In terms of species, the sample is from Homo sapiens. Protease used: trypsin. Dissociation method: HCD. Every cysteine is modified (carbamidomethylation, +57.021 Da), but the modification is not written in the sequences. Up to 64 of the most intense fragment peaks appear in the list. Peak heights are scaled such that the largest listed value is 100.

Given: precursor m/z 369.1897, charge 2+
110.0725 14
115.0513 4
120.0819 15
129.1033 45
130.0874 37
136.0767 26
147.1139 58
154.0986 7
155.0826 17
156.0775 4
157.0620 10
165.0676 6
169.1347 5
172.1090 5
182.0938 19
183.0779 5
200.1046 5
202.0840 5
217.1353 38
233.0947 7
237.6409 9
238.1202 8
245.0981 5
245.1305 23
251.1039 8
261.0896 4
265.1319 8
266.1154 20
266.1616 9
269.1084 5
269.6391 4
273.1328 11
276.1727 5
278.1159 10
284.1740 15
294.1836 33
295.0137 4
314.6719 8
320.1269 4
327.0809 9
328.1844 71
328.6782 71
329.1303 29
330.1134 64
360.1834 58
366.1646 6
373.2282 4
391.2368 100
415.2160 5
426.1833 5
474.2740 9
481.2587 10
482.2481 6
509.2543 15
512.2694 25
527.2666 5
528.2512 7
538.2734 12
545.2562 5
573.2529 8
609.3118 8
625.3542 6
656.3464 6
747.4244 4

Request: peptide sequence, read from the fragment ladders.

With m/z 369.1897 and charge 2+, the precursor has a neutral mass of 736.365 Da.

y ladder from the C-terminus, baseline water + proton = 19.018:
y1 147.1139: +128.0961 = K
y2 294.1836: +147.0697 = F
y3 391.2368: +97.0532 = P
y4 538.2734: +147.0366 = M(+15.99)
y5 609.3118: +71.0384 = A
Remaining mass between the last y ion and MH+: 128.06 = Q

The matching sequence is QAM[Oxidation]PFK, which has a calculated mass of 736.358 Da.

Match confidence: 0.99
Matched peaks: y3 at 391.2368, b3-NH3 at 330.1134, y1 at 147.1139, parent-H2O 2+ at 360.1834, y1-H2O at 129.1033, internal PF-CO at 217.1353, y1-NH3 at 130.0874, y2 at 294.1836, b3-H2O at 329.1303, internal PF at 245.1305, b2-H2O at 182.0938, Imm-F at 120.0819, y4 at 538.2734, y4-CH4SO at 474.2740, y4-CH4SO 2+ at 237.6409, b5-H2O at 573.2529, y5 at 609.3118, b2-NH3 at 183.0779, b4-H2O at 426.1833, b5-CH4SO at 527.2666, b2 at 200.1046, y2-H2O at 276.1727, internal M[Oxidation]P at 245.0981, a2 at 172.1090, y3-H2O at 373.2282, y4 2+ at 269.6391